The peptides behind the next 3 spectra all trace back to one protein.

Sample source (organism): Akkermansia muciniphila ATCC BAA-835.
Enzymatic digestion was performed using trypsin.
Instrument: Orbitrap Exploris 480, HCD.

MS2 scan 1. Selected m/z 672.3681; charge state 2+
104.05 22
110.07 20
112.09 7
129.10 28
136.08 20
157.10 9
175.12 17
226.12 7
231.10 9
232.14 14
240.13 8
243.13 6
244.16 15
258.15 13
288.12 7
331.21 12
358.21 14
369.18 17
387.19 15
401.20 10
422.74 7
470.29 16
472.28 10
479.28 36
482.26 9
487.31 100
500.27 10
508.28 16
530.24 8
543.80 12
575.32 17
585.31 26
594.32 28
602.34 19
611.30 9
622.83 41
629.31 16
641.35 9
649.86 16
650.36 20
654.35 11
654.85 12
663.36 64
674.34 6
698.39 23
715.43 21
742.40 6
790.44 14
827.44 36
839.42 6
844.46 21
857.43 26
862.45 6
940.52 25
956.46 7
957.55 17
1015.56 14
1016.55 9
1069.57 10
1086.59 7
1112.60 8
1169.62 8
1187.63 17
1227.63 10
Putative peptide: VGTELEIDVRGR (very high, 99%)
Peaks accounted for: 487.31 (y4), 663.36 (p-18^2), 622.83 (y11^2), 479.28 (y8^2), 827.44 (y7-17), 594.32 (y10^2), 129.10 (a2), 857.43 (b8), 585.31 (b11^2), 940.52 (y8-17), 698.39 (y6-17), 715.43 (y6), 844.46 (y7), 602.34 (y5), 1187.63 (y10), 369.18 (b4-18), 175.12 (y1), 957.55 (y8), 629.31 (b6), 470.29 (y4-17), 387.19 (b4), 358.21 (y6^2), 232.14 (y2), 258.15 (b3), 543.80 (y9^2), 1069.57 (y9-17), 401.20 (internal GTEL), 472.28 (a5), 500.27 (b5), 1227.63 (y11-17), 482.26 (b5-18), 231.10 (internal TE), 157.10 (b2), 611.30 (b6-18), 1112.60 (b10), 240.13 (b3-18), 1169.62 (b11), 288.12 (internal GTE), 112.09 (imm R-17), 1086.59 (y9), 422.74 (y7^2), 742.40 (b7), 243.13 (internal EL), 839.42 (b8-18)

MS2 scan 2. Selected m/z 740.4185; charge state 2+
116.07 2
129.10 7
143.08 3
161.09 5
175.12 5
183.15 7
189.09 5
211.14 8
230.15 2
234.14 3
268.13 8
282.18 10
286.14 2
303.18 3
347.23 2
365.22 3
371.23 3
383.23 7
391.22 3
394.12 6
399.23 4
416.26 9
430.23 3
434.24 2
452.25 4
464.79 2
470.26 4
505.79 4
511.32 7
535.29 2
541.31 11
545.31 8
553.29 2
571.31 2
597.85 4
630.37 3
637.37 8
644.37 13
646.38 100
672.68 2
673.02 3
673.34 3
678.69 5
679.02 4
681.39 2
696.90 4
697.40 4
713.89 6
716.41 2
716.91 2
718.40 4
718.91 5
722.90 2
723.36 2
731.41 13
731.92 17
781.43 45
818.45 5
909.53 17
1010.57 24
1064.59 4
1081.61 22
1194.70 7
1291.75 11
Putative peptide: STPLATKHVELGAR (very high, 99%)
Peaks accounted for: 646.38 (y12^2), 781.43 (y7), 1010.57 (y9), 1081.61 (y10), 909.53 (y8), 731.92 (p-18^2 isotope), 731.41 (p-18^2), 644.37 (y6), 541.31 (y10^2), 1291.75 (y12), 282.18 (internal PLA), 416.26 (y4), 268.13 (b3-18), 211.14 (internal PL), 545.31 (y5), 637.37 (y12-18^2), 511.32 (internal PLATK), 183.15 (internal PL-28), 1194.70 (y11), 383.23 (internal TPLA), 175.12 (y1), 189.09 (b2), 161.09 (a2), 818.45 (b8-18), 697.40 (y13^2 isotope), 696.90 (y13^2), 399.23 (b4), 597.85 (y11^2), 470.26 (b5), 452.25 (b5-18), 505.79 (y9^2), 391.22 (y7^2), 371.23 (a4), 303.18 (y3), 553.29 (b6-18), 286.14 (b3), 681.39 (b7-18), 230.15 (internal TK), 571.31 (b6)

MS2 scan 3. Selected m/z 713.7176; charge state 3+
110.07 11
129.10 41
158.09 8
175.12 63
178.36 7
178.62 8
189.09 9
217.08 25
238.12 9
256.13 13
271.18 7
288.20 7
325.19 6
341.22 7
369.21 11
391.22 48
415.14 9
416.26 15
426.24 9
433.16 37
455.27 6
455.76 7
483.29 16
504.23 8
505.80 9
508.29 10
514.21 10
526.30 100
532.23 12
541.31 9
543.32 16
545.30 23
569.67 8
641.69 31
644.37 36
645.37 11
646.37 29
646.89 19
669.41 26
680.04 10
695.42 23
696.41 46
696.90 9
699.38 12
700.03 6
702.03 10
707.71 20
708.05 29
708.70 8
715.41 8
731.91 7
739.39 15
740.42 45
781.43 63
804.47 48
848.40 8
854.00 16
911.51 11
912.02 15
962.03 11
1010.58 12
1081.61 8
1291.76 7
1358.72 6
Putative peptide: TDTDVKSTPLATKHVELGAR (very high, 99%)
Peaks accounted for: 175.12 (y1), 781.43 (y7), 391.22 (y7^2), 804.47 (y15^2), 740.42 (y14^2), 433.16 (b4), 644.37 (y6), 641.69 (y18^3), 646.37 (y12^2), 708.05 (p-17^3), 217.08 (b2), 545.30 (y5), 707.71 (p-18^3), 854.00 (y16^2), 416.26 (y4), 739.39 (b14-18^2), 912.02 (y17^2 isotope), 532.23 (b5), 1010.58 (y9), 962.03 (y18^2), 110.07 (imm H), 911.51 (y17^2), 514.21 (b5-18), 680.04 (y19^3), 696.90 (y13^2), 541.31 (y10^2), 415.14 (b4-18), 189.09 (a2), 505.80 (y9^2), 848.40 (b8), 1081.61 (y10), 158.09 (y1-17), 504.23 (a5), 1291.76 (y12), 455.76 (y8^2 isotope), 731.91 (y14-17^2), 1358.72 (b13), 455.27 (y8^2)

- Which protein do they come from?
  Aminomethyltransferase (gcvT, B2UNH2).

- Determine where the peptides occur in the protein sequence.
  TDTDVKSTPLATKHVELGAR (2-21), STPLATKHVELGAR (8-21), VGTELEIDVRGR (335-346).

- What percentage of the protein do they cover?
  Sequence coverage is 9% (32 of 361 residues).